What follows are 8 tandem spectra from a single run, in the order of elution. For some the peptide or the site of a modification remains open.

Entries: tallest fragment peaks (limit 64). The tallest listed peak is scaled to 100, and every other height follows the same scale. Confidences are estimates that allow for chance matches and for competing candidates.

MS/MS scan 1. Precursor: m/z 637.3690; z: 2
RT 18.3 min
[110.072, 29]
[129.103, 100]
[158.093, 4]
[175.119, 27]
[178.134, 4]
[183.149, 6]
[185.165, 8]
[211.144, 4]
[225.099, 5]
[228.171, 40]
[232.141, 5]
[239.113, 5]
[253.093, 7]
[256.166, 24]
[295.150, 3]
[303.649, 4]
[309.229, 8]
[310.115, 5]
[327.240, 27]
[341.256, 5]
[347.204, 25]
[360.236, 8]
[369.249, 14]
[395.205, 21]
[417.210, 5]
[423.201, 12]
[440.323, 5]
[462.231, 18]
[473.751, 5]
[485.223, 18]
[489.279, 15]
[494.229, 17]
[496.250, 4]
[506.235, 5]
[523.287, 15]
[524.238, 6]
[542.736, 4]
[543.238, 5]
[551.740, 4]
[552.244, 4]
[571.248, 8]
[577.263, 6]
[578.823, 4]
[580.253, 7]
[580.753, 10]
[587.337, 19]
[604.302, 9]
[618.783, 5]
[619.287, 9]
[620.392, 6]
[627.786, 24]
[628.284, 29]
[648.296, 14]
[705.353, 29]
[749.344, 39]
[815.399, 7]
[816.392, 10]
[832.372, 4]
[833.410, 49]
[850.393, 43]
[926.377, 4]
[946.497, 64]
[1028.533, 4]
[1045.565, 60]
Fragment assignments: 175.119: y1 +R, 232.141: y2 +G, 360.236: y3 +K, 489.279: y4 +E, 604.302: y5 +D, 705.353: y6 +T, 833.410: y7 +Q, 417.210: y7^2, 946.497: y8 +I, 473.751: y8^2, 1045.565: y9 +V, 523.287: y9^2, 587.337: y10^2 +K, 228.171: b2 +VK, 327.240: b3 +V, 440.323: b4 +I, 158.093: y1-NH3, 815.399: y7-H2O, 816.392: y7-NH3, 1028.533: y9-NH3, 578.823: y10-NH3^2, 211.144: b2-NH3, 309.229: b3-H2O, 341.256: internal KVI
Candidates, best first:
* VKVIQTDEKGR via the M+1 peak 99%
Molecular formula: C54H97N17O18 | Intensity explained: 43% | Bonds covered: 10 of 10 | Precursor neutral mass: 1272.723 Da (M+1 peak)

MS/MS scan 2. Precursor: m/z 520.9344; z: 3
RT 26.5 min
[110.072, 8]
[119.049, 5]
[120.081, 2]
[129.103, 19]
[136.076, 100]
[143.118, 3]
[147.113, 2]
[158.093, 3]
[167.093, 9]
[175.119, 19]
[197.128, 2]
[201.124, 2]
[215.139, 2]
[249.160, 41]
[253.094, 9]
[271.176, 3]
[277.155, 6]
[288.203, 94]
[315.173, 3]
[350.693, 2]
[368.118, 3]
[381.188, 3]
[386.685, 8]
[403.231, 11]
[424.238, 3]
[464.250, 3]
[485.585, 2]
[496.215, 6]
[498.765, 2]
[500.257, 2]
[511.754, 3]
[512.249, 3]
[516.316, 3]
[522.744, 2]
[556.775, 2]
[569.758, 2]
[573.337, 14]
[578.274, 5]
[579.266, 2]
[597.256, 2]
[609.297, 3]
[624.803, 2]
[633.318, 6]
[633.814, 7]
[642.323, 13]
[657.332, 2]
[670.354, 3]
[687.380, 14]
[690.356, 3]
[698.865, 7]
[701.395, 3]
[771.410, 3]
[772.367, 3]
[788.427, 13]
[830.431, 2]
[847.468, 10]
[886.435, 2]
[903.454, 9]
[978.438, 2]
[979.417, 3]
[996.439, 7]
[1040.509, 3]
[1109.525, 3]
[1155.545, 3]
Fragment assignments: 175.119: y1 +R, 288.203: y2 +I, 403.231: y3 +D, 516.316: y4 +L, 573.337: y5 +G, 687.380: y6 +N, 788.427: y7 +T, 903.454: y8 +D, 1040.509: y9 +H, 1155.545: y10 +D, 578.274: y10^2, 642.323: y11^2 +K, 698.865: y12^2 +L, 277.155: b2 +YL, 657.332: b5 +KDH, 772.367: b6 +D, 386.685: b6^2, 522.744: b9^2 +TNG, 158.093: y1-NH3, 271.176: y2-NH3, 670.354: y6-NH3, 886.435: y8-NH3, 511.754: y9-H2O^2, 512.249: y9-NH3^2, 569.758: y10-NH3^2, 633.318: y11-H2O^2, 633.814: y11-NH3^2, 690.356: y12-NH3^2, 249.160: a2, 253.094: internal DH, 368.118: internal DHD, 381.188: internal KDH, 496.215: internal KDHD, 110.072: imm H, 136.076: imm Y
Candidates, best first:
* YLKDHDTNGLDIR via the M+1 peak 99%
Molecular formula: C67H106N20O23 | Intensity explained: 80% | Bonds covered: 12 of 12 | Precursor neutral mass: 1559.781 Da (M+1 peak)

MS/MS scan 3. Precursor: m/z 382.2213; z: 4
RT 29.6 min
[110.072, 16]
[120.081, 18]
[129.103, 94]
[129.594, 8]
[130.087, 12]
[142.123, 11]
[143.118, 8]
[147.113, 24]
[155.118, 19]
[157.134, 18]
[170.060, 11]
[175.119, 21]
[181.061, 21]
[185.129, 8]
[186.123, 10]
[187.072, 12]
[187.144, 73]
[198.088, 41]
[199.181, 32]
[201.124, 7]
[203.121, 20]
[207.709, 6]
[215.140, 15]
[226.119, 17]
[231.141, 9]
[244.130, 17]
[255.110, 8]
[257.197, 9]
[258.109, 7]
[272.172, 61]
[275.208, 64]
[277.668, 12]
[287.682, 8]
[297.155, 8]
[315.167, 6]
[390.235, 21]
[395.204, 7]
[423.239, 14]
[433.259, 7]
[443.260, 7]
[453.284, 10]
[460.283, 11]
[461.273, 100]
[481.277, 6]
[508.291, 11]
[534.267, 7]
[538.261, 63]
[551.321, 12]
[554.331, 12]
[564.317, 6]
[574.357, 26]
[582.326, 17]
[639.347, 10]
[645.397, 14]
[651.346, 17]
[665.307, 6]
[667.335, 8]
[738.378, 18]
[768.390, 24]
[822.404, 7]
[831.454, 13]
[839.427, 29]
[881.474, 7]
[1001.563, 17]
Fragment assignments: 147.113: y1 +K, 461.273: y4 +KDA, 231.141: y4^2, 574.357: y5 +L, 287.682: y5^2, 839.427: b8, 129.103: y1-H2O, 130.087: y1-NH3, 201.124: y2-NH3, 315.167: y3-H2O, 443.260: y4-H2O, 481.277: b5-H2O, 822.404: b8-NH3
Candidates, best first:
* QGVTLAPD[Carbamidomethyl]LLKDAK 30%
* [Carbamidomethyl]-QGVTLAPDLLKDAK 10%
Precursor neutral mass: 1524.856 Da

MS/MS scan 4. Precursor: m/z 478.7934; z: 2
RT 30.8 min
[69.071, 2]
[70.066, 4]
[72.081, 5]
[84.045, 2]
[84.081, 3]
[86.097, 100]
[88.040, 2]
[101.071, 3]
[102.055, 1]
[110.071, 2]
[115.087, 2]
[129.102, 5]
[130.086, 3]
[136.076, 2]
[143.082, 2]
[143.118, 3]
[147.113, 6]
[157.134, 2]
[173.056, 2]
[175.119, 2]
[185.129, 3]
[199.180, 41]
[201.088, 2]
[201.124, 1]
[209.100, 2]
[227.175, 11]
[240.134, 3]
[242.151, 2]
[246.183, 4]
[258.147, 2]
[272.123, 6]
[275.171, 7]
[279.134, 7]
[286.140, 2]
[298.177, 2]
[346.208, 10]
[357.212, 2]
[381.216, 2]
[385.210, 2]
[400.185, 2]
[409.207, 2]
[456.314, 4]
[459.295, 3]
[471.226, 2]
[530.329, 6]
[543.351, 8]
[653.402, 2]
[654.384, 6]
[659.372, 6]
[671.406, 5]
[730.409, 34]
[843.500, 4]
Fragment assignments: none made
Candidates, best first: unidentified
Precursor neutral mass: 955.572 Da

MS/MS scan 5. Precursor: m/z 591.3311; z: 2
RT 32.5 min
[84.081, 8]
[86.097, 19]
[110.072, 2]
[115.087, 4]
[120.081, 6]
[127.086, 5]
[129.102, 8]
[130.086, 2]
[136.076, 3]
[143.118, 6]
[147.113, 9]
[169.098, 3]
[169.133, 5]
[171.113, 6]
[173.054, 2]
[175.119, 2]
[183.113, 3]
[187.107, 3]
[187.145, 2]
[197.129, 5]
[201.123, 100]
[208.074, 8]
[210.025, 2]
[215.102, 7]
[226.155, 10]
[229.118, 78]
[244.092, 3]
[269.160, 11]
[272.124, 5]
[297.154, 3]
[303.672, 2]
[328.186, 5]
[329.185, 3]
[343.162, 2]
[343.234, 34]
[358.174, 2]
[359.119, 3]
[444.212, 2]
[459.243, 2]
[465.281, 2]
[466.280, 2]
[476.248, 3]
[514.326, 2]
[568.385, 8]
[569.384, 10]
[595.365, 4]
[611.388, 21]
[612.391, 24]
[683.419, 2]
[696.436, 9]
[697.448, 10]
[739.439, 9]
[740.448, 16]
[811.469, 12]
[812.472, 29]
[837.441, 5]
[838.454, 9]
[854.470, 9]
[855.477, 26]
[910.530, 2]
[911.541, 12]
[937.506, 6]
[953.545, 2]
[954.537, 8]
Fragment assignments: 147.113: y1 +K, 343.234: y3 +PV, 514.326: y4 +K[Carbamyl], 611.388: y5 +P, 739.439: y7 +GA, 854.470: y8 +D, 953.545: y9 +V, 229.118: b2 +DL, 328.186: b3 +V, 129.102: y1-H2O, 130.086: y1-NH3, 837.441: y8-NH3, 201.123: a2, 169.098: internal AP, 169.133: internal PV-CO, 173.054: internal DG, 187.107: internal VD-CO, 197.129: internal PV, 215.102: internal VD, 244.092: internal DGA, 269.160: internal PK[Carbamyl], 272.124: internal VDG, 343.162: internal VDGA, 465.281: internal PK[Carbamyl]PV, 84.081: imm K-NH3, 86.097: imm L/I
Candidates, best first:
* DLVDGAPK[Carbamyl]PVK 90%
Molecular formula: C52H88N14O17 | Intensity explained: 57% | Bonds covered: 7 of 10 | Precursor neutral mass: 1180.648 Da

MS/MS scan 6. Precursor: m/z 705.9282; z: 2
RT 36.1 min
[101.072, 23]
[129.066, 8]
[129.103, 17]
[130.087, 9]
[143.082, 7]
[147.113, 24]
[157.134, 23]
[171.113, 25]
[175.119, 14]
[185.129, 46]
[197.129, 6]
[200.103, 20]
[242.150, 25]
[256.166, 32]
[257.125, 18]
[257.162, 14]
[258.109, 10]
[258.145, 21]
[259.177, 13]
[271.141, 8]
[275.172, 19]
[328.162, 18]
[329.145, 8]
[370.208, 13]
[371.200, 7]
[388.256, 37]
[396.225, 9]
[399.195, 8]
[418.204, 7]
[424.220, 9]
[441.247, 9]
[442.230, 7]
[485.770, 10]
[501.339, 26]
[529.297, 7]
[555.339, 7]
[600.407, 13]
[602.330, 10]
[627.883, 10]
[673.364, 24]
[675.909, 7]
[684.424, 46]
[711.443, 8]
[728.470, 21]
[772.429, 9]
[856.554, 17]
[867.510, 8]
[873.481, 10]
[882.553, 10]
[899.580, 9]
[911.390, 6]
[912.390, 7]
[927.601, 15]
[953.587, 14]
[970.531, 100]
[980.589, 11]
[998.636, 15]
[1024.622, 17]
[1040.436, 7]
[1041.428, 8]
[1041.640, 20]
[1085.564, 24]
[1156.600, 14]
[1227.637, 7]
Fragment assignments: 147.113: y1 +K, 275.172: y2 +Q, 388.256: y3 +L, 501.339: y4 +I, 600.407: y5 +V, 728.470: y6 +Q, 1041.640: y9 +AAK[Carbamyl], 171.113: b2 +IG, 242.150: b3 +A, 370.208: b4 +Q, 441.247: b5 +A, 129.103: y1-H2O, 130.087: y1-NH3, 257.162: y2-H2O, 258.145: y2-NH3, 711.443: y6-NH3, 953.587: y8-NH3, 1024.622: y9-NH3, 424.220: b5-NH3, 257.125: internal GAQ, 271.141: internal AQA, 328.162: internal GAQA, 101.072: imm Q
Candidates, best first:
* IGAQAAK[Carbamyl]QVILQK 90%
Molecular formula: C62H111N19O18 | Intensity explained: 40% | Bonds covered: 10 of 12 | Precursor neutral mass: 1409.842 Da

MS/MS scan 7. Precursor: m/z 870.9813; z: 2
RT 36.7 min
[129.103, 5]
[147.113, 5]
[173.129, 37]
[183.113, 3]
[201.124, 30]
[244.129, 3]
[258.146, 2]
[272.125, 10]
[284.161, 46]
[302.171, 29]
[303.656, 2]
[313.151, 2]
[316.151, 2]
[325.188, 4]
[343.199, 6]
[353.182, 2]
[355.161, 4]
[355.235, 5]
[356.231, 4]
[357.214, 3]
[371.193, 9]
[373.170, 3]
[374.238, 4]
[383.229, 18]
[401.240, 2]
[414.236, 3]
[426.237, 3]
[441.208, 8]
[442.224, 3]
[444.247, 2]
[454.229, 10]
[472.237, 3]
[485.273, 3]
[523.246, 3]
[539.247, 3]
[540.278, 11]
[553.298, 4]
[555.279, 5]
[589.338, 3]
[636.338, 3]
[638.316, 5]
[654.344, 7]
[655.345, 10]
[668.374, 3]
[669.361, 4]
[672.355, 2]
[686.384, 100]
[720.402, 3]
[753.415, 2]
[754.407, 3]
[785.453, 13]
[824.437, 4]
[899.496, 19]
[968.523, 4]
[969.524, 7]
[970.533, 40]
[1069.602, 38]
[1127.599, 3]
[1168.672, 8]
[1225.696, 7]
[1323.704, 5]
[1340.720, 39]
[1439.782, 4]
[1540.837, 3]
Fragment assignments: 147.113: y1 +K, 374.238: y3 +QV, 686.384: y6 +PSQ, 785.453: y7 +V, 899.496: y8 +N, 970.533: y9 +A, 1069.602: y10 +V, 1168.672: y11 +V, 1225.696: y12 +G, 1340.720: y13 +N[Deamidated], 1439.782: y14 +V, 720.402: y14^2, 1540.837: y15 +T, 201.124: b2 +SI, 302.171: b3 +T, 401.240: b4 +V, 672.355: b7 +N[Deamidated]GV, 129.103: y1-H2O, 356.231: y3-H2O, 357.214: y3-NH3, 485.273: y4-NH3, 668.374: y6-H2O, 669.361: y6-NH3, 1323.704: y13-NH3, 183.113: b2-H2O, 284.161: b3-H2O, 383.229: b4-H2O, 555.279: b6-H2O, 654.344: b7-H2O, 753.415: b8-H2O, 173.129: a2, 272.125: internal VN[Deamidated]G, 313.151: internal PSQ, 316.151: internal TVN[Deamidated], 371.193: internal VN[Deamidated]GV, 373.170: internal TVN[Deamidated]G, 441.208: internal PSQQ, 540.278: internal PSQQV
Candidates, best first:
* SITVN[Deamidated]GVVANVPSQQVK 99%
Molecular formula: C75H129N21O26 | Intensity explained: 84% | Bonds covered: 12 of 16 | Precursor neutral mass: 1739.948 Da

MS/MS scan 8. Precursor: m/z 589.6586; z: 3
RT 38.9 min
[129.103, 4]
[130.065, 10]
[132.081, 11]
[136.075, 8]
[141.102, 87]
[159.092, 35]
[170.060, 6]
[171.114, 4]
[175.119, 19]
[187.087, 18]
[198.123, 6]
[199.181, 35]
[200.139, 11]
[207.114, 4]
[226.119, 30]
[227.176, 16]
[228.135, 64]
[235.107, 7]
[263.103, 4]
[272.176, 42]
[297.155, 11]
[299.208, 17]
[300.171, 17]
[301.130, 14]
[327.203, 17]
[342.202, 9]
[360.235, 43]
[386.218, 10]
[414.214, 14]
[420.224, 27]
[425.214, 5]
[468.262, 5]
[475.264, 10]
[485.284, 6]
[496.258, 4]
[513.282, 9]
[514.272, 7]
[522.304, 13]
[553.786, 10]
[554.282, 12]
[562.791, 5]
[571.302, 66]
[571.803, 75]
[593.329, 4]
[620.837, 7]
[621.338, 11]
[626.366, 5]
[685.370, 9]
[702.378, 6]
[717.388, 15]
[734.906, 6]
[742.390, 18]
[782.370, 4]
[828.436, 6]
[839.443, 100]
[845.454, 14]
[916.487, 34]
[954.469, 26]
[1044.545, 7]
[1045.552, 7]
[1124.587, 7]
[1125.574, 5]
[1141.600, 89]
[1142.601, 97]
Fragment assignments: 175.119: y1 +R, 360.235: y3 +GK, 475.264: y4 +D, 717.388: y6 +E[Methyl]V, 845.454: y7 +Q, 916.487: y8 +A, 1044.545: y9 +Q, 1141.600: y10 +P, 571.302: y10^2, 620.837: y11^2 +V, 300.171: b2 +IW, 414.214: b4 +GG, 626.366: b6 +LV, 562.791: y10-NH3^2, 272.176: a2, 386.218: a4, 228.135: internal GGL, 297.155: internal PQA, 301.130: internal WGG, 327.203: internal GGLV, 425.214: internal PQAQ, 159.092: imm W, 571.803: y10^2 M+1, 1045.552: y9 M+1, 1142.601: y10 M+1
Candidates, best first:
* IWGGLVPQAQE[Methyl]VDGKR 80%
* IWGGLVPQAQEVD[Methyl]GKR 5%
Precursor neutral mass: 1765.954 Da

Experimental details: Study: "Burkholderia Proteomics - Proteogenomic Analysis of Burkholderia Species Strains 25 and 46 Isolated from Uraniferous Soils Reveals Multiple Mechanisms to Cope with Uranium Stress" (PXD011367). In terms of species, the sample is from Burkholderia sp. H5.7(2011). Experimental condition: strain: SRS-46; genome: SAMN08567954; material: cells; treatment: untreated (no uranium); dose: 0 µM uranium; time: 1 day; medium: 4 M medium with 0.04% yeast extract. Digestion was done with trypsin. Instrument used: Q Exactive.